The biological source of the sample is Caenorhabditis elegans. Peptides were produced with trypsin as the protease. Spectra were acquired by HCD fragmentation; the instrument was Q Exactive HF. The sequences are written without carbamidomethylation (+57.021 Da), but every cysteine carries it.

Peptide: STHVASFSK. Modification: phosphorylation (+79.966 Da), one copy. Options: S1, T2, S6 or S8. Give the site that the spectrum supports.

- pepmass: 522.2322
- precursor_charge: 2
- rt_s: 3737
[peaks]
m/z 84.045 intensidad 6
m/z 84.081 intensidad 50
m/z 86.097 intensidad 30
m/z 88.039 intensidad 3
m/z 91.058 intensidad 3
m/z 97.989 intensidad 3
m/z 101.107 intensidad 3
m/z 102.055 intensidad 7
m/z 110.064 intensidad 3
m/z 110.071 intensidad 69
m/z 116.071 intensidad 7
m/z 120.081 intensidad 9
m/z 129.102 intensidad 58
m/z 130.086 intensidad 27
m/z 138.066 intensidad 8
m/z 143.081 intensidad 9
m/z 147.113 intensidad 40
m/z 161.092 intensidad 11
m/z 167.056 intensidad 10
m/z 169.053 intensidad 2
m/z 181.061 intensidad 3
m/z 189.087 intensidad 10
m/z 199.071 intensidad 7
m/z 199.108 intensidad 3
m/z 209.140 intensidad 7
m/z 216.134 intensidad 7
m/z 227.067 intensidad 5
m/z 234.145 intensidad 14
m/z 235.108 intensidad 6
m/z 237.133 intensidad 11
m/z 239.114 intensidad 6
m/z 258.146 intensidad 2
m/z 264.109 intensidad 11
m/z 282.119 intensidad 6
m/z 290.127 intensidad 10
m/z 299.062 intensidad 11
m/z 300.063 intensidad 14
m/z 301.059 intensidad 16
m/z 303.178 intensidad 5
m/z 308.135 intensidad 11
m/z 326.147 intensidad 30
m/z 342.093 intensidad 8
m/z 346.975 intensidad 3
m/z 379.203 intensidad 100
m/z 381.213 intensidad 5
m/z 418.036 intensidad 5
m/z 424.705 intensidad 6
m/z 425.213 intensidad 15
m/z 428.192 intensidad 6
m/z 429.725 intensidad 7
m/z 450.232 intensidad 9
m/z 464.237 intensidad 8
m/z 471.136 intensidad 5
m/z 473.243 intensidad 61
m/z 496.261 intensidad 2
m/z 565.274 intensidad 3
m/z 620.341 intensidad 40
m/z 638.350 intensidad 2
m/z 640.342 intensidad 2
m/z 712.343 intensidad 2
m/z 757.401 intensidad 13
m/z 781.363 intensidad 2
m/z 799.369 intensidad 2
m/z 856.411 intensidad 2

Looking at y2 at 234.145 and y3 at 381.213, the match is with S6, not with S8. The observation of b2 at 189.087, b3 at 326.147 and b4 at 425.213 is consistent with S6 and inconsistent with T2. The site that agrees with b2 at 189.087, b3 at 326.147 and b4 at 425.213 is S6 and not S1. site: S6 | peptide: STHVAS[Phospho]FSK.

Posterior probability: 99%
Peaks accounted for: 379.203 y7-H3PO4(2+), 110.071 H immonium, 473.243 parent-H3PO4(2+), 129.102 y1-H2O, 84.081 K-NH3 immonium, 620.341 y6-H3PO4, 147.113 y1, 326.147 b3, 130.086 y1-NH3, 425.213 b4, 234.145 y2, 757.401 y7-H3PO4, 308.135 b3-H2O, 161.092 a2, 237.133 int. HV, 189.087 b2, 450.232 y4-H3PO4, 120.081 F immonium, 216.134 y2-H2O, 209.140 int. HV-CO, 429.725 y8-H3PO4(2+), 235.108 int. FS, 428.192 y7(2+), 239.114 int. TH, 381.213 y3, 565.274 b6-H3PO4, 101.107 K immonium, 712.343 b7-H3PO4, 799.369 b8-H3PO4